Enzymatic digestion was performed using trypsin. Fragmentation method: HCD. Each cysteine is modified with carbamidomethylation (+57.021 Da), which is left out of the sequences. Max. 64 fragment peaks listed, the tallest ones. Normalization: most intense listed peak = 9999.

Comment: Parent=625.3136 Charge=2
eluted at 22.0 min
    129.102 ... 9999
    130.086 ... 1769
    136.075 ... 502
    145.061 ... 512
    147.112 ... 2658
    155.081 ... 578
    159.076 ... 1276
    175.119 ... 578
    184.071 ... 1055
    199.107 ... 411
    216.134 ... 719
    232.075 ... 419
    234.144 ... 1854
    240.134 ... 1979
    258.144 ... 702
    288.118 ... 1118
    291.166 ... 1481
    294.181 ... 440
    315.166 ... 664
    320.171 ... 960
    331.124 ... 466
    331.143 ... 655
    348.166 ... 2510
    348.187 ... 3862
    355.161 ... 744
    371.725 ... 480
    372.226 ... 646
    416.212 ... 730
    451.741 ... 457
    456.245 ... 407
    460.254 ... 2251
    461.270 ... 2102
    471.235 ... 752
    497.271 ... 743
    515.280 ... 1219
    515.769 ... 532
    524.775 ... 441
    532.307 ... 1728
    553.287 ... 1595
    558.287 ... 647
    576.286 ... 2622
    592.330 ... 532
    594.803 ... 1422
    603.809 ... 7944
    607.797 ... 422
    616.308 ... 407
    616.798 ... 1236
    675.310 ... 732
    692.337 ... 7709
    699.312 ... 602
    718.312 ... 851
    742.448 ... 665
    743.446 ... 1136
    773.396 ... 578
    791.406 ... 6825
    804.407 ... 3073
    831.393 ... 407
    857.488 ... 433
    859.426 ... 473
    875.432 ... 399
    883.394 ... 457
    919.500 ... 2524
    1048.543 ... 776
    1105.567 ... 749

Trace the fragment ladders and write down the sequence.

At charge 2+, a precursor m/z of 625.3136 gives a neutral mass of 1248.613 Da.

Reading from the C-terminal end, the y series starts at water plus a proton (19.018):
y1 147.112: +128.094 = K
y2 234.144: +87.032 = S
y3 291.166: +57.022 = G
y4 348.187: +57.021 = G
y5 461.270: +113.083 = L/I
y6 532.307: +71.037 = A
y7 692.337: +160.030 = C(+57.02)
y8 791.406: +99.069 = V
y9 919.500: +128.094 = K
y10 1048.543: +129.043 = E
y11 1105.567: +57.024 = G
Step from the final y ion to the whole peptide (MH+): 144.05 = possibly G + S (order not shown)

With a proton (1.007) as the starting point, the b ladder from the N-terminus reads:
b ion 145.061: +144.054 = possibly G + S (order not shown)
b ion 331.124: +186.063 = possibly W, or A + D, or E + G (order not shown)
b ion 558.287: +227.163 = possibly K + V (order not shown)
b ion 718.312: +160.025 = C(+57.02)

These singly charged ions give only part of the sequence: <gap 144.054>GEKVCALGGSK. Any L could be I.

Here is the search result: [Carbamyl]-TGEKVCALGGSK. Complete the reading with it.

[Carbamyl]-T weighs 144.053, for the gap of 144.054.
Its calculated mass is 1248.613 Da, and the precursor gives 1248.613.

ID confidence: 99%
Fragment matches: 129.102 y1-H2O, 692.337 y7, 791.406 y8, 348.187 y4, 147.112 y1, 919.500 y9, 460.254 y9^2, 461.270 y5, 234.144 y2, 130.086 y1-NH3, 532.307 y6, 553.287 y11^2, 291.166 y3, 616.798 prec-NH3^2, 515.280 y6-NH3, 184.071 b2-H2O, 718.312 b6, 1048.543 y10, 1105.567 y11, 675.310 y7-NH3, 216.134 y2-H2O, 258.144 y6-NH3^2, 315.166 internal-GEK, 331.143 internal-VCA, 558.287 b5, 773.396 y8-H2O, 515.769 y10-H2O^2, 145.061 b1, 331.124 b3, 451.741 y9-NH3^2, 524.775 y10^2, 232.075 internal-CA, 616.308 prec-H2O^2